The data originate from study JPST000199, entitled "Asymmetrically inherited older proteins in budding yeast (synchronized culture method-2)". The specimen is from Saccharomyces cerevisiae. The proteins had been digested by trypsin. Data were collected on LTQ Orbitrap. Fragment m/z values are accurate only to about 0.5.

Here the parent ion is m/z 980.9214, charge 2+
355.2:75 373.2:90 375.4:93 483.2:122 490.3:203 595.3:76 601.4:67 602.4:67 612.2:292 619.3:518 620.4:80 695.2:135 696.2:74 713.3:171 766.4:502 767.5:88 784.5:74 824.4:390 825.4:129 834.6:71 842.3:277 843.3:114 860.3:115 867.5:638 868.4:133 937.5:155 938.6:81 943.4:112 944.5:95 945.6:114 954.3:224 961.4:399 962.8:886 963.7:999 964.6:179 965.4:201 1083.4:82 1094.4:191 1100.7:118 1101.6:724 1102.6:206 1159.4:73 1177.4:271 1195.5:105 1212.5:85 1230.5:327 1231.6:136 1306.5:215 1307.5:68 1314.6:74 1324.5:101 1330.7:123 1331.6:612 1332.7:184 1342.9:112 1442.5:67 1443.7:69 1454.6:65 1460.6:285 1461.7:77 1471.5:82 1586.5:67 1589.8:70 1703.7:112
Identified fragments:
1101.6	y9
1230.5	y10
1331.6	y11
1460.6	y12
1589.8	y13
1703.7	y14
860.3	b7
1083.4	y9-H2O
1212.5	y10-H2O
1314.6	y11-NH3
1442.5	y12-H2O
1443.7	y12-NH3
355.2	b3-NH3
483.2	b4-H2O
612.2	b5-H2O
713.3	b6-H2O
842.3	b7-H2O
602.4	a5
1102.6	y9 M+1
1231.6	y10 M+1
1332.7	y11 M+1
1461.7	y12 M+1
Proposed sequence: EQNEETELDTFEDNNK(+6.02) (fairly confident)
PTMs: a heavy SILAC label on K16
Molecular formula: C73[13C]6H119N21O37
Calculated mass: 1959.8277 Da
Error: +0.3 ppm
Matched intensity: 33%
Backbone bonds with an ion: 6 of 15
Protein: Pescadillo homolog (NOP7, P53261)
Precursor neutral mass: 1959.828 Da
Order taken from the database: E1-Q2, L8-K16